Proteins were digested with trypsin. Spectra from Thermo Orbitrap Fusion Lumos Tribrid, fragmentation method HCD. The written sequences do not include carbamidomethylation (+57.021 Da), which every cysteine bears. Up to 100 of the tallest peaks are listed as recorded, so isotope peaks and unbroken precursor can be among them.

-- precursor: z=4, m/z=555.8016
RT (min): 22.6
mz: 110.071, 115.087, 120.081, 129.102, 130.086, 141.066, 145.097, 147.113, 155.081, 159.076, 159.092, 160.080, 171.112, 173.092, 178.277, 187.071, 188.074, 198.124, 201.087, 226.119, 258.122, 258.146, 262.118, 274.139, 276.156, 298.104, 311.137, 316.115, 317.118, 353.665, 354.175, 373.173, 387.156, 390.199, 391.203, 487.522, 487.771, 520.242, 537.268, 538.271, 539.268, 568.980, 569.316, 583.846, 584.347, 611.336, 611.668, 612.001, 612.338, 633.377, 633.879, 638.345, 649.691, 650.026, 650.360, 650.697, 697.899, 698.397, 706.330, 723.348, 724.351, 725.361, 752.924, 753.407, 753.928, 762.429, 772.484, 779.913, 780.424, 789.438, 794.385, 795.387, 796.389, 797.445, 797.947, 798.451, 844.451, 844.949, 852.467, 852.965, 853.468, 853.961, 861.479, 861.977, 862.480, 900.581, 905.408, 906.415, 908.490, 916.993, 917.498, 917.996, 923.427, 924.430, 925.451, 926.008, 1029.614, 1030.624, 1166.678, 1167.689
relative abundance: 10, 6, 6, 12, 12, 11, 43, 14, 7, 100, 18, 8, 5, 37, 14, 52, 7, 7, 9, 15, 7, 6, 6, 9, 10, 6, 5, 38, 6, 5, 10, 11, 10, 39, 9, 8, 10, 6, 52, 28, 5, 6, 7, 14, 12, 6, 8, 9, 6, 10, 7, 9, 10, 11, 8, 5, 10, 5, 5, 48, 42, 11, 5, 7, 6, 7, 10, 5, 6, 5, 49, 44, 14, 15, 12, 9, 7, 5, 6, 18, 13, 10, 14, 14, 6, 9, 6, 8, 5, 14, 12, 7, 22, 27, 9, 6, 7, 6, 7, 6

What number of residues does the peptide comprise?
Its length is 19 residues.

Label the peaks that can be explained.
mz,ion
110.071,imm H
129.102,y1-H2O
130.086,y1-NH3
145.097,a2
147.113,y1
155.081,b2-H2O
159.092,imm W
173.092,b2
274.139,b3
354.175,int(PQQ)
487.522,y16^4
487.771,y16^4 isotope
583.846,y9^2
584.347,y9^2 isotope
633.377,y10^2
633.879,y10^2 isotope
649.691,y16^3
650.026,y16^3 isotope
650.360,y16^3 2nd isotope
650.697,y16^3 3rd isotope
697.899,y11^2
698.397,y11^2 isotope
752.924,y12-H2O^2
772.484,y6
797.445,y13^2
797.947,y13^2 isotope
798.451,y13^2 2nd isotope
852.467,y14-H2O^2
852.965,y14-NH3^2
853.468,y14-NH3^2 isotope
861.479,y14^2
861.977,y14^2 isotope
862.480,y14^2 2nd isotope
900.581,y7
916.993,y15-NH3^2
917.498,y15-NH3^2 isotope
917.996,y15-NH3^2 2nd isotope
1029.614,y8
1030.624,y8 isotope
1166.678,y9
1167.689,y9 isotope

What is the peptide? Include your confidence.
TATPQQAQEVHEKLRGWLK, probability 99%